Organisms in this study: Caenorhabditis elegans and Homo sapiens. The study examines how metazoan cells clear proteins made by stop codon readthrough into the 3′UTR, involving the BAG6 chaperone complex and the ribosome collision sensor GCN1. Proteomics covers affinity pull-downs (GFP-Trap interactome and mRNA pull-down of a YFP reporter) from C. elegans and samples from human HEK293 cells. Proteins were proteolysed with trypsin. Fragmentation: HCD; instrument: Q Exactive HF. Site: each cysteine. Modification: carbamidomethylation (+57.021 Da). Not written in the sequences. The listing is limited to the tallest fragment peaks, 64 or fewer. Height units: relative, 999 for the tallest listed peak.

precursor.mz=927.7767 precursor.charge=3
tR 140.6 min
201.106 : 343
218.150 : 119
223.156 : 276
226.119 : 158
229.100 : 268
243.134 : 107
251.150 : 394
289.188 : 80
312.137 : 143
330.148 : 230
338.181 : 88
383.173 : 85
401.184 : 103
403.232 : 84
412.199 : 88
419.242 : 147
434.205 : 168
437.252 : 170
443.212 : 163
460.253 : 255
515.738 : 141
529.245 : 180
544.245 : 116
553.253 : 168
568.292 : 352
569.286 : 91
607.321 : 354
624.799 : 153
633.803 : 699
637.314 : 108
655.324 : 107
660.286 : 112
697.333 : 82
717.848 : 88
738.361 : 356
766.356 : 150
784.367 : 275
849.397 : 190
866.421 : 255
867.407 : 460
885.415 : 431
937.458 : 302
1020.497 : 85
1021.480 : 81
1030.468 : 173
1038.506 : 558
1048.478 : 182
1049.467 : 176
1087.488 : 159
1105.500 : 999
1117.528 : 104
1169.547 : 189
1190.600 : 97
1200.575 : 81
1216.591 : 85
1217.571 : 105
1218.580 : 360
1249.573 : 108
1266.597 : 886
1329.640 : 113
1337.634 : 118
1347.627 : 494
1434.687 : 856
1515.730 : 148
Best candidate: HISVMSETYGLEPAPMTAQMFGNAAK
Certainty: 0.99
Modifications: none; Calculated mass: 2780.2972 Da; Protein's organism: Caenorhabditis elegans; Neutral mass: 2780.308 Da
Ion assignments: 218.15 (y2), 289.19 (y3), 403.23 (y4), 460.25 (y5), 607.32 (y6), 738.36 (y7), 866.42 (y8), 937.46 (y9), 1038.51 (y10), 1169.55 (y11), 1266.60 (y12), 633.80 (y12++), 1337.63 (y13), 1434.69 (y14), 717.85 (y14++), 251.15 (b2), 338.18 (b3), 437.25 (b4), 568.29 (b5), 655.32 (b6), 784.37 (b7), 885.42 (b8), 443.21 (b8++), 1048.48 (b9), 1105.50 (b10), 553.25 (b10++), 1218.58 (b11), 1347.63 (b12), 1515.73 (b14), 849.40 (y8-NH3), 1020.50 (y10-H2O), 1021.48 (y10-NH3), 1249.57 (y12-NH3), 624.80 (y12-H2O++), 419.24 (b4-H2O), 637.31 (b6-H2O), 766.36 (b7-H2O), 434.21 (b8-H2O++), 1030.47 (b9-H2O), 515.74 (b9-H2O++), 1087.49 (b10-H2O), 544.25 (b10-H2O++), 1200.58 (b11-H2O), 223.16 (a2), 201.11 (int PM-CO), 229.10 (int PM), 243.13 (int LE), 312.14 (int PMT-H2O), 330.15 (int PMT), 401.18 (int APMT), 529.25 (int PMTAQ), 660.29 (int PMTAQM)